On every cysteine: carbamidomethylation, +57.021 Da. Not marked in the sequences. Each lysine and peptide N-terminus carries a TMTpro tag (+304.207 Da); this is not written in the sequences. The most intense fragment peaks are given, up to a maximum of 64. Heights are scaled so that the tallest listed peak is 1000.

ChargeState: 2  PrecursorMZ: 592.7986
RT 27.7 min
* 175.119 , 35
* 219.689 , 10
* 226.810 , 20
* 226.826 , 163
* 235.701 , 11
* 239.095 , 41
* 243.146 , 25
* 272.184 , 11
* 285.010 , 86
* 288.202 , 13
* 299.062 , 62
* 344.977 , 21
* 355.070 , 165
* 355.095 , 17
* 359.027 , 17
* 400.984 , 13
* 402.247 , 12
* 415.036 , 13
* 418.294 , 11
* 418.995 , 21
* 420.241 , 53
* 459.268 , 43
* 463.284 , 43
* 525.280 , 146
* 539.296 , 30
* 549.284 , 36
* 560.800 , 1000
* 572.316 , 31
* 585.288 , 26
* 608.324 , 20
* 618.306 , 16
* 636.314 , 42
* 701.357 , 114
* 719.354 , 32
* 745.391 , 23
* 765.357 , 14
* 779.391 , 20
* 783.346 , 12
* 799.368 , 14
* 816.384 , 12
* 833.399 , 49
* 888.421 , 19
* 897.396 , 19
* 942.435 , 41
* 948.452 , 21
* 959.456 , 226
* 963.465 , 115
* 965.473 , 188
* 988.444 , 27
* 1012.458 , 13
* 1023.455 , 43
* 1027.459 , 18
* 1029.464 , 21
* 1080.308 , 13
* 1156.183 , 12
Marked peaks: y1+ = 175.119; y2+ = 288.202; y3+ = 402.247; y6+ = 765.357; b1+ = 420.241; b2+ = 549.284; b3+ = 636.314; b4+ = 783.346; b5+ = 897.396; y5-CH4SO+ = 572.316; y6-CH4SO+ = 701.357; b3-H2O+ = 618.306; b4-CH4SO+ = 719.354; b5-CH4SO+ = 833.399; a3+ = 608.324; precursor-CH4SO++ = 560.800
Peptide call: DESM[Oxidation]NIR (0.90)
Chemical formula: C41[13C]7H82N12[15N]2O18S; Mass error: -0.1 ppm; Backbone bonds with an ion: 6 of 6; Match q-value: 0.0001; Neutral mass: 1183.583 Da

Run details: The enzyme used for digestion was trypsin. Tandem mass spectra were obtained on Orbitrap Fusion Lumos.